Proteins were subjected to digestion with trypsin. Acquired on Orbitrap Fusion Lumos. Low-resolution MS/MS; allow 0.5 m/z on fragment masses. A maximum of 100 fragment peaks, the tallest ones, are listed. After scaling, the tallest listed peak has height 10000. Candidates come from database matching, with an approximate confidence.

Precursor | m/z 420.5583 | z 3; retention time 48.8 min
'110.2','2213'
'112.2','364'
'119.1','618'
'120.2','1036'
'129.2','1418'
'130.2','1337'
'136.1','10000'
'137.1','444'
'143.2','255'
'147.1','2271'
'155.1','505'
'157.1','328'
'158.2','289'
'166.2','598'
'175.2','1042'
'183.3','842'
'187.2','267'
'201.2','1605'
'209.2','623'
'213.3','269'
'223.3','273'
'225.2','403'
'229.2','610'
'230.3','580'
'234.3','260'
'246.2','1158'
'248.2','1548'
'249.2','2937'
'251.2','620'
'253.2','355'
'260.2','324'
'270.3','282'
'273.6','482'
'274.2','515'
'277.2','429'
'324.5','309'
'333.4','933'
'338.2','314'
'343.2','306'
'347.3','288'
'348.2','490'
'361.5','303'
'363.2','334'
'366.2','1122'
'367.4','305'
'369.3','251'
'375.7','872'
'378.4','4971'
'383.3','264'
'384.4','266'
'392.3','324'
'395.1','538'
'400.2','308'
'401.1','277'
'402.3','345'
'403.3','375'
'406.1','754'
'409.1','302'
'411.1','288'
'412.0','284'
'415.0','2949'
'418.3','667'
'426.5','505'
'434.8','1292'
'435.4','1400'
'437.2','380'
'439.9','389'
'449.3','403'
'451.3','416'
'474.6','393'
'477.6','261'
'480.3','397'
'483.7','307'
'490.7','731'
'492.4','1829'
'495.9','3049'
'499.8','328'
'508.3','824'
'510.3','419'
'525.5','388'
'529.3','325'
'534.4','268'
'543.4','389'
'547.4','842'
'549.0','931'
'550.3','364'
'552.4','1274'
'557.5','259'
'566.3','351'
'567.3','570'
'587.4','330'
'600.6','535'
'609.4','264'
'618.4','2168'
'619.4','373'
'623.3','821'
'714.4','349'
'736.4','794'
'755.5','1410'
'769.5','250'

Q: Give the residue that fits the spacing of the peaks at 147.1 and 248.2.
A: It works out to 101.1, which fits threonine (T) (residue mass 101.0).

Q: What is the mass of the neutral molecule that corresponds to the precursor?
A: Taking the proton mass 1.00728 off the m/z and then multiplying by 3 gives 1258.653 Da.

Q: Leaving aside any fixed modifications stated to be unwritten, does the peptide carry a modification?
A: No, none to report.

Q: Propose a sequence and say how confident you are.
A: {"YIDIHAEGITK": "99%"}

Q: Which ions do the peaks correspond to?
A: 110.2 Imm-H; 129.2 y1-H2O; 136.1 Imm-Y; 147.1 y1; 248.2 y2; 249.2 a2; 277.2 b2; 378.4 y7²⁺; 415.0 parent-H2O³⁺; 418.3 y4; 434.8 y8²⁺; 492.4 y9²⁺; 547.4 y5; 549.0 y10²⁺; 618.4 y6; 619.4 y6+i; 755.5 y7

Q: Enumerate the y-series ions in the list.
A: y1, y2, y4, y5, y6, y7, y8, y9 and y10.